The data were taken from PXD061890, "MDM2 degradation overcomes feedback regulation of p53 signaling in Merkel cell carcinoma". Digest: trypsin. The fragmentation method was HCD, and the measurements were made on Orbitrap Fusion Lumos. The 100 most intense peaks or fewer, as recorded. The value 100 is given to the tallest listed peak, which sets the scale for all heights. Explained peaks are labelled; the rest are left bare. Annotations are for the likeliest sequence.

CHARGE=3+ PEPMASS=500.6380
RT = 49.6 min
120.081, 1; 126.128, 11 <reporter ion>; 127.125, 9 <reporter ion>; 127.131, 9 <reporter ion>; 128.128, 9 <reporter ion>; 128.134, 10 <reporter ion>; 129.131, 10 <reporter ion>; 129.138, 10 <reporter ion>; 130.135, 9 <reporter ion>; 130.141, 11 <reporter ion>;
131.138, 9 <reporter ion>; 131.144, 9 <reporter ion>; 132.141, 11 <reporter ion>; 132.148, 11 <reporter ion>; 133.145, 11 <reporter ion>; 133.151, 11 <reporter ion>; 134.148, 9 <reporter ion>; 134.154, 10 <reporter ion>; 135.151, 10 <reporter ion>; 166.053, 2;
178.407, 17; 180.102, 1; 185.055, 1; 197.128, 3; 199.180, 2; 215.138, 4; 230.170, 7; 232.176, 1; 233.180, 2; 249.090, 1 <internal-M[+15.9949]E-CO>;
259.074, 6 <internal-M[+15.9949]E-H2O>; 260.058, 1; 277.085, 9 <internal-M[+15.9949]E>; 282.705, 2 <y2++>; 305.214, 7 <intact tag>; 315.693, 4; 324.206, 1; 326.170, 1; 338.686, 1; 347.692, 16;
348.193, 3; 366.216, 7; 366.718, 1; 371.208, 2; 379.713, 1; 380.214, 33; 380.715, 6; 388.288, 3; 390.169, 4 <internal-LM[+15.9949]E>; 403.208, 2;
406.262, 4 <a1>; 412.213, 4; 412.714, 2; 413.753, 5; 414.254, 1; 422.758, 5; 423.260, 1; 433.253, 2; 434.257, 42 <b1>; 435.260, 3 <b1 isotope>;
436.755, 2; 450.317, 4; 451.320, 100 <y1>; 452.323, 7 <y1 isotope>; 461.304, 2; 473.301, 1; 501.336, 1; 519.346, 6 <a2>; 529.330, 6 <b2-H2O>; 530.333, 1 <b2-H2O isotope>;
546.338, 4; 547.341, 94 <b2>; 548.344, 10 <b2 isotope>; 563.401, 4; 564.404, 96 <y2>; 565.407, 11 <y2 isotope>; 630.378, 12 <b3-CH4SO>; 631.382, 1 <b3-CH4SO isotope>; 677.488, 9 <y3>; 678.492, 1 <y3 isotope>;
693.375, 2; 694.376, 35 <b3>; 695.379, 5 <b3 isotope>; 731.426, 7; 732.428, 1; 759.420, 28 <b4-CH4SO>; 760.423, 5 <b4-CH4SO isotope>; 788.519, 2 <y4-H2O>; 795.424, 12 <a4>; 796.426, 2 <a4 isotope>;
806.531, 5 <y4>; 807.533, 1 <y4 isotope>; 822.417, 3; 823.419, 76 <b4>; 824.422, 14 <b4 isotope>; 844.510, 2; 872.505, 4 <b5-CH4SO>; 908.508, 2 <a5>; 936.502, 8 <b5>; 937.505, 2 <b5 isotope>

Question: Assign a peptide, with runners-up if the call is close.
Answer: [+304.2071]-ELM[+15.9949]ELLK[+304.2071] (0.99)